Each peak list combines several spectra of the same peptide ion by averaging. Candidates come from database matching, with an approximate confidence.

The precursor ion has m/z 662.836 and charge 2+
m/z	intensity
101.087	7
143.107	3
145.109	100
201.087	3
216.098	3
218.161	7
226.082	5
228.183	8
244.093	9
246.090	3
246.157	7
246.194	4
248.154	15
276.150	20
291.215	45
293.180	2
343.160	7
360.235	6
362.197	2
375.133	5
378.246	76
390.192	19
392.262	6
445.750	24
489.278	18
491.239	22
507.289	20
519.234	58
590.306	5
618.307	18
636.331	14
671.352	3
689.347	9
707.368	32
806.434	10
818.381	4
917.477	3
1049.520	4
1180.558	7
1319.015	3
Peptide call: (+144.10)-MNEVAEESK(+144.10) (confident)
Formula: C49[13C]6H93N13[15N]2O20S; Theoretical neutral mass: 1323.6584 Da; Matched intensity: 84%; Organism: Arabidopsis thaliana; Residues whose order the peaks leave open: none
What each peak is:
whole tag: 145.109
AE internal: 201.087
NE-CO internal: 216.098
NE-H2O internal: 226.082
NE internal: 244.093
a1: 248.154
b1: 276.150
y1: 291.215
NEV internal: 343.160
y2-H2O: 360.235
a2: 362.197
y2: 378.246
b2: 390.192
y3-H2O: 489.278
a3: 491.239
y3: 507.289
b3: 519.234
a4: 590.306
b4: 618.307
y4: 636.331
y5: 707.368
y6: 806.434
b6: 818.381
y7-H2O: 917.477
y8: 1049.520

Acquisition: Sample source (organism): Arabidopsis thaliana. These are HCD spectra.